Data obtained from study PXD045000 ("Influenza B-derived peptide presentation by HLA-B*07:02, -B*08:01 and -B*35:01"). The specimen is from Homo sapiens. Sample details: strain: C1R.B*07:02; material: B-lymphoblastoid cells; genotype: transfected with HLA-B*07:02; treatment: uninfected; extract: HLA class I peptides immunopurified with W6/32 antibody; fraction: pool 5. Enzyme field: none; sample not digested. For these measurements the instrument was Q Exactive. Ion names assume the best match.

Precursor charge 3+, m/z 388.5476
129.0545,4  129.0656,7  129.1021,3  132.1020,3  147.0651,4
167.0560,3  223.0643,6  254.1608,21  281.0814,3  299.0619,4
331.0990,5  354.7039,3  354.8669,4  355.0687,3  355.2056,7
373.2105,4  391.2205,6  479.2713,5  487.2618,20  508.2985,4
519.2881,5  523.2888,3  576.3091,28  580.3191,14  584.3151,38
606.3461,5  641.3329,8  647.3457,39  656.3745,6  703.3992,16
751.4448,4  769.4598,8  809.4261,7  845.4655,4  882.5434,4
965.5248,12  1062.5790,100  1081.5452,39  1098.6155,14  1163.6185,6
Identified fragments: 487.2618 -> y5, 584.3151 -> y6, 809.4261 -> y8, 965.5248 -> y9, 1062.5790 -> y10, 354.8669 -> y10(3+), 355.2056 -> b3, 580.3191 -> b5, 479.2713 -> internal-PRQP
ID: TPRQPPRGPSA, probability 0.95
Calculated mass: 1162.6207 Da | Error: +0.2 ppm | Intensity explained: 43% | Cleavages seen: 5 of 10 | Order not fixed by the main ion series: Q4-P5, R7-A11
Looks chimeric with: RPHHKILDM(ox)/3 at m/z 388.21, with 254.1608 -> b2, 281.0814 -> y2, 391.2205 -> b3, 656.3745 -> b5, 769.4598 -> b6, 882.5434 -> b7